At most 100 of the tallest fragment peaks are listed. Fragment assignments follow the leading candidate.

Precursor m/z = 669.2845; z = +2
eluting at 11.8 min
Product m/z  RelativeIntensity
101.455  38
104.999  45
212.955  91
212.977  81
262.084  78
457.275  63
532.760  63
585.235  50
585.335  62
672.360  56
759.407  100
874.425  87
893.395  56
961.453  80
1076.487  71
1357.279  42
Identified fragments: 457.275: y5, 585.335: y7 +GA, 672.360: y8 +S, 759.407: y9 +S, 874.425: y10 +N(+0.98), 961.453: y11 +S, 1076.487: y12 +D, 262.084: b2 +M(+15.99)N
Peptide candidates:
* M(+15.99)NDSN(+0.98)SSGAGGPVK (confidence 99%)
Precursor mass error: -1.5 ppm
Explained intensity: 56%
Cleavages seen: 7 of 13
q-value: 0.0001
Source protein: Ras-related protein Rab-8B (RAB8B, Q2HJI8)
Position in protein: 177-190

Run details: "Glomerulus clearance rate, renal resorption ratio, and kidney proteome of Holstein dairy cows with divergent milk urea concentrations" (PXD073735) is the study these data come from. Sample from Bos taurus. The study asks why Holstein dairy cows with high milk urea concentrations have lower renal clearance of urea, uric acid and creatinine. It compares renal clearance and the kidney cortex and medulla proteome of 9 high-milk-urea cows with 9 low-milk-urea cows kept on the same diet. Peptides were produced with trypsin as the protease. Instrument of acquisition: Q Exactive HF.